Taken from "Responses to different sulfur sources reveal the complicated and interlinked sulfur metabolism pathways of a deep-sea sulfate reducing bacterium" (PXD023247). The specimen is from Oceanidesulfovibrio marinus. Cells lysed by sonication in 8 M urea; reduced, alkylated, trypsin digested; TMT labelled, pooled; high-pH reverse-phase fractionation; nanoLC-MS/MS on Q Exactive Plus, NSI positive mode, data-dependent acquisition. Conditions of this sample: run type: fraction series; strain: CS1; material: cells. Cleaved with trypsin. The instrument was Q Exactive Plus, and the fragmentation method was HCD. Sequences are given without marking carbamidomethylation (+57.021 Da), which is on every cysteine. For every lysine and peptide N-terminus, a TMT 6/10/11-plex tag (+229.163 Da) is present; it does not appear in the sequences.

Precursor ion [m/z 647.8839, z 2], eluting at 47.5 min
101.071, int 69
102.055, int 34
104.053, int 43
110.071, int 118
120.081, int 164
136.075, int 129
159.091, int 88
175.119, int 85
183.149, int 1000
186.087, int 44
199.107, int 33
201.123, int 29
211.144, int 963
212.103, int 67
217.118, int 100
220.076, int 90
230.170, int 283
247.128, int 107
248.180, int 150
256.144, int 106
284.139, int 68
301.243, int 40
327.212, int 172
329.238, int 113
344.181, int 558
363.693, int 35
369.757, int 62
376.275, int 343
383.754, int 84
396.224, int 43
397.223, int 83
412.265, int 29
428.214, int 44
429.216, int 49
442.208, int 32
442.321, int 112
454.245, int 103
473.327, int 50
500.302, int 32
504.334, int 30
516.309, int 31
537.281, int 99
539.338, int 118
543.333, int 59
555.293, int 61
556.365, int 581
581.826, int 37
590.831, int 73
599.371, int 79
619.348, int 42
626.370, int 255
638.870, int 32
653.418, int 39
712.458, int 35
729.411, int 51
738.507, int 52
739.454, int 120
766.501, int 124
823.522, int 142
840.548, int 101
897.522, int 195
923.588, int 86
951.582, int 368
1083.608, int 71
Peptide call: VINPLGQPID [almost certain]
Modifications: only the fixed ones; Calculated mass: 1293.7495 Da; Bonds covered: 8 of 9
Assigned peaks: y2 +ID (247.128), y3 +P (344.181), b1 +V (329.238), b2 +I (442.321), b3 +N (556.365), b4 +P (653.418), b5 +L (766.501), b6 +G (823.522), b7 +Q (951.582), b3-NH3 (539.338), a1 (301.243), a5 (738.507), a7 (923.588), p-H2O++ (638.870), int(PLGQ) (396.224), imm(Q) (101.071), tag ion (230.170)